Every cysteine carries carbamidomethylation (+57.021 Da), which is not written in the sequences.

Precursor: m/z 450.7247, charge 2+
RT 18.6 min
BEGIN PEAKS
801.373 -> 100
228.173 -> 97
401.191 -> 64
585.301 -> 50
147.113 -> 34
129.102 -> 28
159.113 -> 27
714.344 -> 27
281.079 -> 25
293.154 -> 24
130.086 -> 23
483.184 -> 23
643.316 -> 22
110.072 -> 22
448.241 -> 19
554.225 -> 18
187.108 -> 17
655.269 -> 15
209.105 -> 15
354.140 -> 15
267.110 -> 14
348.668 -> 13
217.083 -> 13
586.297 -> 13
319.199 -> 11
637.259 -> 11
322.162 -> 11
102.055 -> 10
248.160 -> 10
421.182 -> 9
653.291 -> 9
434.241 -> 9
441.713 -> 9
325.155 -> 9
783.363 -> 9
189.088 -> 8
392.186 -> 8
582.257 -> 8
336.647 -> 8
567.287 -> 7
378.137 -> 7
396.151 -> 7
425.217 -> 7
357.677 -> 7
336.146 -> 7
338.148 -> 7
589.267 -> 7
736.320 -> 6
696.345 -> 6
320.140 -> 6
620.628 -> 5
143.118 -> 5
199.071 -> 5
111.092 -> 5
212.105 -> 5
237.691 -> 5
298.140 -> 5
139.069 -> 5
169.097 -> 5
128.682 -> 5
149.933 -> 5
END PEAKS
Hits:
#1 VSEHEATK - 99%
Mods: none
Chemical formula: C37H61N11O15
Cleavages seen: 7 of 7
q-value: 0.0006
Protein: Serotransferrin (TF, P02787)
Taxon: Homo sapiens
Order not fixed by the main ion series: none
Marked peaks: 102.06 imm. E, 110.07 imm. H, 129.10 y1-H2O, 130.09 y1-NH3, 147.11 y1, 159.11 a2, 169.10 b2-H2O, 187.11 b2, 189.09 internal SE-CO, 199.07 internal SE-H2O, 217.08 internal SE, 248.16 y2, 267.11 internal EH, 293.15 y5^2, 298.14 b3-H2O, 319.20 y3, 338.15 internal HEA, 348.67 y6-H2O^2, 354.14 internal SEH, 357.68 y6^2, 392.19 y7-H2O^2, 396.15 internal EHE, 401.19 y7^2, 448.24 y4, 483.18 internal SEHE, 567.29 y5-H2O, 582.26 b5, 585.30 y5, 653.29 b6, 714.34 y6, 783.36 y7-H2O, 801.37 y7

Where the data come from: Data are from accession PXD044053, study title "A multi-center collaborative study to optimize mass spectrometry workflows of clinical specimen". In terms of species, the sample is from Homo sapiens. The digestion used trypsin. Fragmentation was done with HCD.